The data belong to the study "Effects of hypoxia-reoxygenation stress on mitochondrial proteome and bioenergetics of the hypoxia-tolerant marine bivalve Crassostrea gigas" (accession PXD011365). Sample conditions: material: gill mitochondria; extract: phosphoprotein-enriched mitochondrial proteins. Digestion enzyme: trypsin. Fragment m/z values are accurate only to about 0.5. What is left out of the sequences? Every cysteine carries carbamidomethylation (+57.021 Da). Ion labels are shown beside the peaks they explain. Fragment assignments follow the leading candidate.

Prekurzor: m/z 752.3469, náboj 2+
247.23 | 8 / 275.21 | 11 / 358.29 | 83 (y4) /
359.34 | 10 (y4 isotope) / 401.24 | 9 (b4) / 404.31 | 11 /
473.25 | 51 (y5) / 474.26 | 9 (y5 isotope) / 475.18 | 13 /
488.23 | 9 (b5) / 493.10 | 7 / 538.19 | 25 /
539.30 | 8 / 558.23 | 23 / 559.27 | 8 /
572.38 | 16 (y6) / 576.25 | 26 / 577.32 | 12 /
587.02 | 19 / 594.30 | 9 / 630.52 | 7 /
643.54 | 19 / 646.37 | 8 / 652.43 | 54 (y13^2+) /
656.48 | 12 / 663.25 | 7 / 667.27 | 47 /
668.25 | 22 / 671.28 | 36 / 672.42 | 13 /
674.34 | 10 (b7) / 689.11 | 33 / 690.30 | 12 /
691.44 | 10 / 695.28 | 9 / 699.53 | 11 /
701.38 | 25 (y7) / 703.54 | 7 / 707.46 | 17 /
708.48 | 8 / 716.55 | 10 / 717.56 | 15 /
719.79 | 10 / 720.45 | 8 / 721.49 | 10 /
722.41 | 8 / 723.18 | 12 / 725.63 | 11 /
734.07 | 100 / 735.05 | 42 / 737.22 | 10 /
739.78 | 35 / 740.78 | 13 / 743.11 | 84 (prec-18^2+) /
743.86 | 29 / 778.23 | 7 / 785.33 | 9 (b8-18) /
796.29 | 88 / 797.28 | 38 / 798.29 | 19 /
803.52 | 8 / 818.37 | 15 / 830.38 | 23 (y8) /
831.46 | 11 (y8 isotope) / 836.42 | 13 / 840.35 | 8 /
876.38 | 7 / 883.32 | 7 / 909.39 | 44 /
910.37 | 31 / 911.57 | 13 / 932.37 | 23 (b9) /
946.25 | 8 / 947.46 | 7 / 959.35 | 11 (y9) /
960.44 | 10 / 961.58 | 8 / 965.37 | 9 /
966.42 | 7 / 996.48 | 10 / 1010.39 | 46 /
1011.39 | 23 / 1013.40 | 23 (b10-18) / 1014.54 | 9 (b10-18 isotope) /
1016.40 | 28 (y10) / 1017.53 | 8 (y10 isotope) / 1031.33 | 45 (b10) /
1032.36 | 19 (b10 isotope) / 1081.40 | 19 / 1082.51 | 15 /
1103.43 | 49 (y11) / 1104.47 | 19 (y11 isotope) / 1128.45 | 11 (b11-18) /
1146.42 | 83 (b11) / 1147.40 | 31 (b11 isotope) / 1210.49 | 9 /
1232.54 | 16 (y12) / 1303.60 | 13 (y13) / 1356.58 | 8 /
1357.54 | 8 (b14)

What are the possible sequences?
SLAESGEEEVDPGGK
Reliability: almost certain, 99%
Competing matches: none found